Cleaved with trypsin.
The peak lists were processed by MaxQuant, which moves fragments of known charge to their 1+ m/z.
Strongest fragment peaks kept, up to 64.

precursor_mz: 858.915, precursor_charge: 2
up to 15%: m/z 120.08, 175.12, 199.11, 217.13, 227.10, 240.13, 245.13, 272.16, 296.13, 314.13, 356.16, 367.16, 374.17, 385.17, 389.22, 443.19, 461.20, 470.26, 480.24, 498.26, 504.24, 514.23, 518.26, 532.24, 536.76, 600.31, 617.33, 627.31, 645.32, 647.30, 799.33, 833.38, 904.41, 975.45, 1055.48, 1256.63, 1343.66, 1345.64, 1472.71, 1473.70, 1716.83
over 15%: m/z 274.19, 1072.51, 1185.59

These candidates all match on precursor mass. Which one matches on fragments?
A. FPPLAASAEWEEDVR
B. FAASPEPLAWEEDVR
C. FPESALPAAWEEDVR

Answer: C, FPESALPAAWEEDVR.

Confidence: very strong, 99%
Identified fragments:
ion	m/z
Imm-F	120.08
y(1)	175.12
int PE-CO	199.11
a(2)	217.13
int PE	227.10
int PAA	240.13
b(2)	245.13
int SAL	272.16
y(2)	274.19
int PES-H2O	296.13
int PES	314.13
b(3)-H2O	356.16
b(3)	374.17
int PESA	385.17
y(3)	389.22
b(4)-H2O	443.19
b(4)	461.20
int PESAL	498.26
a(5)	504.24
b(5)-H2O	514.23
y(4)	518.26
b(5)	532.24
y(9)++	536.76
a(6)	617.33
b(6)-H2O	627.31
b(6)	645.32
y(5)	647.30
y(6)	833.38
y(7)	904.41
y(8)	975.45
y(9)-NH3	1055.48
y(9)	1072.51
y(10)	1185.59
y(11)	1256.63
y(12)	1343.66
y(13)	1472.71
y(13) iso1	1473.70
parent	1716.83